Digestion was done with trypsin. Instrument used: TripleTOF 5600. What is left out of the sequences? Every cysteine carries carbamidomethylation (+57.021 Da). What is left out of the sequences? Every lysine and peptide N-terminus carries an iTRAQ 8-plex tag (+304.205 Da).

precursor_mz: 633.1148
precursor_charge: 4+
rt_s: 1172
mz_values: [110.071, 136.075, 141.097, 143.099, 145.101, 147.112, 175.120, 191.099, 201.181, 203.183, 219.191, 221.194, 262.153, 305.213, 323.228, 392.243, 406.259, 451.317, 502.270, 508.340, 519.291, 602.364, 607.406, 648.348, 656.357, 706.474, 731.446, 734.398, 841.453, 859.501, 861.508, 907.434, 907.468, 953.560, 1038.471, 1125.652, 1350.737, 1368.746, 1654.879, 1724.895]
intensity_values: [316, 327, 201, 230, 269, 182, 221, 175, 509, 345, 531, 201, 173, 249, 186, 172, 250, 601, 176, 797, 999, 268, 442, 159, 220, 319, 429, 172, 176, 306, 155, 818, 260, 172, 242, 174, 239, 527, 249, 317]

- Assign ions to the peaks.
  y1 = 451.317 | y2 = 508.340 | y3 = 607.406 | y4 = 706.474 | b1 = 406.259 | b6 = 953.560 | b8 = 1125.652 | b10^2 = 656.357 | b11 = 1368.746 | b12^2 = 734.398 | b15 = 1724.895 | b11-H2O = 1350.737 | immonium H = 110.071 | intact tag = 305.213

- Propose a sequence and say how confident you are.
  * TPVHTIATN(+0.98)AGVEGAVVVGK | 95%

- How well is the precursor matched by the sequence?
  The deviation from the calculated m/z of 633.1179 is -4.8 ppm.

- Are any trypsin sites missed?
  Zero missed sites.

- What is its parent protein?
  Chaperonin CPN60-2 (Ahy_B09g098392, A0A444XRR7), residues 480 to 499 (not unique: other genes encoding it, 1).

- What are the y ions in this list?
  y1, y2, y3 and y4.